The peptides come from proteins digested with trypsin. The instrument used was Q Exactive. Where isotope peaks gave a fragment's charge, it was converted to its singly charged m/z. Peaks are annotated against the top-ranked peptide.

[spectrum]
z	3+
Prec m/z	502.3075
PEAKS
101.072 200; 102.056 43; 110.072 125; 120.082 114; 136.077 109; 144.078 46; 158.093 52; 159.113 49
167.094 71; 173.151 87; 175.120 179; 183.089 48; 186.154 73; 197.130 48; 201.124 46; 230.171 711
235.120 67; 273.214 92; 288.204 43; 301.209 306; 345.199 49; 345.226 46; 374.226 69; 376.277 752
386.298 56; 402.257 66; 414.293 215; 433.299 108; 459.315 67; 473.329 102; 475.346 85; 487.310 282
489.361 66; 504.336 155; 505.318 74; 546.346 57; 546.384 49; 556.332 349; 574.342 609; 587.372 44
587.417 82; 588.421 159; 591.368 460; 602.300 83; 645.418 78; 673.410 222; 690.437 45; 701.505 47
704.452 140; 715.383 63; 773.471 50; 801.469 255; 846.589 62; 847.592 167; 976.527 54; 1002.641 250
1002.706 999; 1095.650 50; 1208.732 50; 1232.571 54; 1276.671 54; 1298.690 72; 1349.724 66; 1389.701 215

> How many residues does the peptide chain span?
It has 10 residues.

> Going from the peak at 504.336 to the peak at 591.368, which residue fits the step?
Observed 87.032, residue mass 87.032, matched to serine (S).

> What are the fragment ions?
y1 376.277 | y2 504.336 | y3 591.368 | y4 704.452 | b2 374.226 | b3 487.310 | b4 574.342 | b5 673.410 | b6 801.469 | b4-H2O 556.332 | a3 459.315 | a4 546.346 | a5 645.418 | a6 773.471 | imm(Q) 101.072 | whole tag 230.171

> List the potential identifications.
(tmt)-SGLSVQISQK(tmt) - confident

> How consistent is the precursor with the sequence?
Theoretical m/z 502.3082; mass error -1.3 ppm.